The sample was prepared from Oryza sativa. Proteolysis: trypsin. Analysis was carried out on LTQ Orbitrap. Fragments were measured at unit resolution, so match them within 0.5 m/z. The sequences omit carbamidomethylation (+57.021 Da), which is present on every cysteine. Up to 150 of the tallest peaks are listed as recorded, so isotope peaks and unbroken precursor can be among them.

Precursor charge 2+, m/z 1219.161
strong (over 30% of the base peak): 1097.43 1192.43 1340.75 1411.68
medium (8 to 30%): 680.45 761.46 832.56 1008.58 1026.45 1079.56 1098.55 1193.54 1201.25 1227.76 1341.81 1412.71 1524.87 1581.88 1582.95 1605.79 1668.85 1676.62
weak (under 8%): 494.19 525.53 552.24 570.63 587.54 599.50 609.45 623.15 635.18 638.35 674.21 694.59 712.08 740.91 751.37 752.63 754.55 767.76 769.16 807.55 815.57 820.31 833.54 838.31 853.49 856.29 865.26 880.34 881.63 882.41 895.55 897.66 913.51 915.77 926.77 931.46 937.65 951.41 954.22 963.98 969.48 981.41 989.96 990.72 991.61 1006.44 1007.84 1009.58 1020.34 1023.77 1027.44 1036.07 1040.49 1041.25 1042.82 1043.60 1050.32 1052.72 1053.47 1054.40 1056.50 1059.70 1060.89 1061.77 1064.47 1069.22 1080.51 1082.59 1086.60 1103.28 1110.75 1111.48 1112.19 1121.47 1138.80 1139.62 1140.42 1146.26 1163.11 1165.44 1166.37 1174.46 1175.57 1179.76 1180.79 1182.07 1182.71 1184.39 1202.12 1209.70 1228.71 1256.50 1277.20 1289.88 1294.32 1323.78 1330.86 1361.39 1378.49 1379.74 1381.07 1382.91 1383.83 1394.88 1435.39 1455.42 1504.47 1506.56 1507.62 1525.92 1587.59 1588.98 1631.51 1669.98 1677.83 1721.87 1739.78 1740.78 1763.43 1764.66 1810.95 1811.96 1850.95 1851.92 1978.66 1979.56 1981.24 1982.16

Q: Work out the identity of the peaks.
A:
* 674.21 = y7+
* 680.45 = b9-H2O+
* 751.37 = b10-H2O+
* 761.46 = y8+
* 832.56 = y9+
* 833.54 = y9+ 13C
* 838.31 = b11-H2O+
* 856.29 = b11+
* 895.55 = b12-H2O+
* 931.46 = y10+
* 1008.58 = b13-H2O+
* 1009.58 = b13-H2O+ 13C
* 1026.45 = b13+
* 1027.44 = b13+ 13C
* 1059.70 = y11+
* 1060.89 = y11+ 13C
* 1079.56 = b14-H2O+
* 1080.51 = b14-H2O+ 13C
* 1097.43 = b14+
* 1098.55 = b14+ 13C
* 1192.43 = b15-H2O+
* 1193.54 = b15-H2O+ 13C
* 1227.76 = y13+
* 1228.71 = y13+ 13C
* 1340.75 = y14+
* 1341.81 = y14+ 13C
* 1411.68 = y15+
* 1412.71 = y15+ 13C
* 1524.87 = y16+
* 1525.92 = y16+ 13C
* 1581.88 = y17+
* 1582.95 = y17+ 13C
* 1605.79 = b19+
* 1668.85 = y18+
* 1669.98 = y18+ 13C
* 1676.62 = b20+
* 1739.78 = y19+
* 1740.78 = y19+ 13C
* 1810.95 = y20+
* 1811.96 = y20+ 13C
* 1850.95 = b22+
* 1851.92 = b22+ 13C

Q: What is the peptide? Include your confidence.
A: GATGVAGLAASGLALPAQVASSQGVAGR
Estimated confidence: 99%

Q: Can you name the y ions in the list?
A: y7, y8, y9, y10, y11, y13, y14, y15, y16, y17, y18, y19 and y20.

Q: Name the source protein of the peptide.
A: Os01g0937100 protein (Os01g0937100, Q8S1V0), residues 171 to 198; the same sequence is also encoded elsewhere (other genes: 1).

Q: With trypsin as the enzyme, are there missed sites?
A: There are none.

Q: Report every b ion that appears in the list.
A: b11, b13, b14, b19, b20 and b22.